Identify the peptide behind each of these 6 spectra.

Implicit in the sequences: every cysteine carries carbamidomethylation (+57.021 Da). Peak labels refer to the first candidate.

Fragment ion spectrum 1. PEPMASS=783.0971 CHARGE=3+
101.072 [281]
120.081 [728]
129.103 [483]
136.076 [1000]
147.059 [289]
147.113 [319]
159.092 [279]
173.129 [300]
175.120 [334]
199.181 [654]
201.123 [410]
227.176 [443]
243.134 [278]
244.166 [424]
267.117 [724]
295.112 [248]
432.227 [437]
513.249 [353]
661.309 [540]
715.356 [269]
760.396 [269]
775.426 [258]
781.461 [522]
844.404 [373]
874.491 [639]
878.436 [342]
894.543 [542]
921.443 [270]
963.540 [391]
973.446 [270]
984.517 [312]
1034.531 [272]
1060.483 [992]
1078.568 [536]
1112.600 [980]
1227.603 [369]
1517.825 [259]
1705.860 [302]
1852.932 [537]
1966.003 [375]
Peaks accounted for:
129.10,y1-H2O
136.08,immonium Y
147.11,y1
173.13,a2
201.12,b2
775.43,y7
781.46,b7
874.49,y8
894.54,b8
Ranking:
1. SLRPLVDLYSDTLVEEGVLTK - high, 90%
PTMs: none
Elemental formula: C105H175N25O35
Theoretical neutral mass: 2346.2682 Da
Share of listed intensity explained: 25%
Backbone bonds with an ion: 6 of 20

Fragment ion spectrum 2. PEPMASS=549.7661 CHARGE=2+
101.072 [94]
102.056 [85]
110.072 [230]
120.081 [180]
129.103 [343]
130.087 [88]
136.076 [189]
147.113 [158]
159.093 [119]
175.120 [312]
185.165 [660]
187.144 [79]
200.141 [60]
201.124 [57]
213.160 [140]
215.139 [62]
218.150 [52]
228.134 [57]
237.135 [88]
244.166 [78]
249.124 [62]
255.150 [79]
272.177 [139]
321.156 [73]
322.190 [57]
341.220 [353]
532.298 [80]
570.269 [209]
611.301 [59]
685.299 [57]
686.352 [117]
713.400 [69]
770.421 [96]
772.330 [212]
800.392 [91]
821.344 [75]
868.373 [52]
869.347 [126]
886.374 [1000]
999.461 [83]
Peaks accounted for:
136.08,immonium Y
175.12,y1
185.17,a2
200.14,internal-IN-CO
213.16,b2
228.13,internal-IN
321.16,y2-NH3
570.27,y4
685.30,y5
772.33,y6
869.35,y7-NH3
886.37,y7
999.46,y8
Ranking:
1. VINSDTMYR - very high, 99%
PTMs: none
Elemental formula: C46H75N13O16S
Theoretical neutral mass: 1097.5175 Da
Share of listed intensity explained: 51%
Backbone bonds with an ion: 6 of 8

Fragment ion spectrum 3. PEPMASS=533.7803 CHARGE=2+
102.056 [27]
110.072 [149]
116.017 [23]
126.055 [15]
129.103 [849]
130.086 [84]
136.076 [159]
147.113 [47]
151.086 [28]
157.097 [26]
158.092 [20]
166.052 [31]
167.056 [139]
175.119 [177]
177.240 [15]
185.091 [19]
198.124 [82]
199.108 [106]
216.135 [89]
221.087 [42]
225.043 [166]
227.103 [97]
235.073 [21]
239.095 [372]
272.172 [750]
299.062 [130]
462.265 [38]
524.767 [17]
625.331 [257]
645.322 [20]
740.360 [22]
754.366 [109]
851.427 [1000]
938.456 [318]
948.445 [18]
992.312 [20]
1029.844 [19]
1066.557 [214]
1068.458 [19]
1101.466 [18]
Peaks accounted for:
102.06,immonium E
136.08,immonium Y
157.10,internal-SP-CO
158.09,y1-NH3
175.12,y1
185.09,internal-SP
198.12,b2-H2O
199.11,b2-NH3
216.14,b2
227.10,internal-PE
462.27,y4
625.33,y5
754.37,y6
851.43,y7
938.46,y8
1066.56,p
Ranking:
1. KSPEYSTVR - very high, 99%
PTMs: none
Elemental formula: C46H75N13O16
Theoretical neutral mass: 1065.5455 Da
Share of listed intensity explained: 48%
Backbone bonds with an ion: 6 of 8

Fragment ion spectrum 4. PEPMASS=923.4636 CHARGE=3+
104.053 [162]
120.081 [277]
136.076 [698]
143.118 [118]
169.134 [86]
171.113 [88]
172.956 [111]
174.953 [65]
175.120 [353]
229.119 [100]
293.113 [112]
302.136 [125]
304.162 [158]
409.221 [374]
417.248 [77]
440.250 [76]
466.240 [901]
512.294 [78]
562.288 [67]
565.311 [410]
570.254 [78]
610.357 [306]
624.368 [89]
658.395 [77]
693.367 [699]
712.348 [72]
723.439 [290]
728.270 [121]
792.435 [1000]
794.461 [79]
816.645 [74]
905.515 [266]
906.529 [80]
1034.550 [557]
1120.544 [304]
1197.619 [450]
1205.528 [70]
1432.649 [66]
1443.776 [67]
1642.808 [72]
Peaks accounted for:
104.05,immonium M
120.08,immonium F
136.08,immonium Y
143.12,a2
171.11,b2
175.12,y1
293.11,internal-YE
409.22,y3
466.24,y4
565.31,y5
610.36,b7
693.37,y6
723.44,b8
792.44,y7
905.52,y8
1034.55,y9
1120.54,y21-H2O^2
1197.62,y10
Ranking:
1. AVSGPVVIAENMGGSAMYELVQVGSFR - high, 90%
PTMs: none
Elemental formula: C121H194N32O38S2
Theoretical neutral mass: 2767.3673 Da
Share of listed intensity explained: 80%
Backbone bonds with an ion: 12 of 26

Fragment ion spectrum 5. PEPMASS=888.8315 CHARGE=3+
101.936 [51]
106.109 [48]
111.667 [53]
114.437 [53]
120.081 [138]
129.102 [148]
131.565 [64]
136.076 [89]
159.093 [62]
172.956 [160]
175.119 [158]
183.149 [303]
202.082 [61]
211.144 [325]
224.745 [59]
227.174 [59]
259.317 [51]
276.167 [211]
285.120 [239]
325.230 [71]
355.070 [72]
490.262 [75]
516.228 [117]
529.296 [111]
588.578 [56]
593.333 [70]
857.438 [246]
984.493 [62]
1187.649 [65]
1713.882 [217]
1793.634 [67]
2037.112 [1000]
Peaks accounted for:
175.12,y1
183.15,internal-PI-CO
202.08,b2
211.14,internal-PI
227.17,internal-LL
276.17,y2
285.12,b3-H2O
490.26,y4
529.30,b5
857.44,y16^2
1187.65,y11
1713.88,y16
2037.11,y19
Ranking:
1. NSTLLVPIIPDADKLVSVLADVDTR - high, 90%
PTMs: none
Elemental formula: C118H202N30O39
Theoretical neutral mass: 2663.4745 Da
Share of listed intensity explained: 67%
Backbone bonds with an ion: 8 of 24

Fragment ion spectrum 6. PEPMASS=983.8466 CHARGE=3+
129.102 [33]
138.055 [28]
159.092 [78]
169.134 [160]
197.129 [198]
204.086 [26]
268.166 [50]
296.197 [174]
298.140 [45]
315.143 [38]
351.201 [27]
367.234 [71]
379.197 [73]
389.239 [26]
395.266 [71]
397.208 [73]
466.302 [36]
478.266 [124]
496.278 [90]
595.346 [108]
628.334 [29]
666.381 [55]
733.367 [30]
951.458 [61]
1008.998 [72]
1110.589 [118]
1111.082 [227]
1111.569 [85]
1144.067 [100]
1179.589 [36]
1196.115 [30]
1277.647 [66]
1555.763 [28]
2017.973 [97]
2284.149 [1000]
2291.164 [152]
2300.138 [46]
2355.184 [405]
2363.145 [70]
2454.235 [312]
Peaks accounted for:
129.10,y1-H2O
169.13,internal-PV-CO
197.13,internal-PV
268.17,internal-APV
296.20,internal-PVV
298.14,b3
367.23,internal-APVV
379.20,b4-H2O
389.24,y3
395.27,internal-PVVV
397.21,b4
466.30,internal-PVVVA
478.27,b5-H2O
496.28,b5
595.35,b6
628.33,y6-H2O
666.38,b7
733.37,y7
951.46,y18-H2O^2
1009.00,y19^2
2284.15,y22
2355.18,y23
2454.24,y24
Ranking:
1. EAPVVVAPVAPSGRPM[Oxidation]LSDEVVSGEALEK - high, 90%
PTMs: oxidation on M16
Elemental formula: C128H213N33O44S
Theoretical neutral mass: 2948.5165 Da
Share of listed intensity explained: 72%
Backbone bonds with an ion: 8 of 28

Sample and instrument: Source organism: Trypanosoma brucei. The study asks which proteins lie close to the flagellar tip protein CARP3, which is needed for social motility and tsetse fly salivary gland colonization in Trypanosoma brucei. Proteolysis was carried out with trypsin. Data acquired on Q Exactive. Peaks come from MaxQuant's processed lists, in which most multiply charged fragments are given as 1+.